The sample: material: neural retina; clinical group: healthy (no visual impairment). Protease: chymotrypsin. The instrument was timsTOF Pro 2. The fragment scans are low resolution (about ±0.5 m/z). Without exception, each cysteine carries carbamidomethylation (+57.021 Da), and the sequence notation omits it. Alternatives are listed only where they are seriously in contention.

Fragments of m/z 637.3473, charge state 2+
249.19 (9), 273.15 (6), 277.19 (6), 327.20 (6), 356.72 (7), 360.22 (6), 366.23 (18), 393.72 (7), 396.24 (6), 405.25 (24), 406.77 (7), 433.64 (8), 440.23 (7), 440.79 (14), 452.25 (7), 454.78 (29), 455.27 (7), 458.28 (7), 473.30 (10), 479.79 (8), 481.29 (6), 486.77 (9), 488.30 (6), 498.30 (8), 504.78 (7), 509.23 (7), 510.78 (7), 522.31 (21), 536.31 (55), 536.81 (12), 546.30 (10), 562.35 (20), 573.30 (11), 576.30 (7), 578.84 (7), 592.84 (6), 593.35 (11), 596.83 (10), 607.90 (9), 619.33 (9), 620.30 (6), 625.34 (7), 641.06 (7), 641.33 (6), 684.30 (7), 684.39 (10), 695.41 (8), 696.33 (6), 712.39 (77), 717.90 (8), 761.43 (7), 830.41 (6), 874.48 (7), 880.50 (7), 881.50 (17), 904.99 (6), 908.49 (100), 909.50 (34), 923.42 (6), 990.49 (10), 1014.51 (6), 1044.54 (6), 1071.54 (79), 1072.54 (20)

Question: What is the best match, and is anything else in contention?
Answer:
  AERVGAGAPVYLA, 0.99

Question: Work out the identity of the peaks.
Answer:
y3 366.23
b9^2 405.25
b10^2 454.78
b11^2 536.31
y5 562.35
b7 641.33
a8 684.39
b8-NH3 695.41
b8 712.39
y8 761.43
a10 880.50
b10 908.49
b10+i 909.50
b11 1071.54
b11+i 1072.54

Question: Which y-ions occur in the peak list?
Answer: y3, y5 and y8.

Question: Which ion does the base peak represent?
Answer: m/z 908.49 is labelled b10, which refers to the first 10 residues (AERVGAGAPV), charge 1+.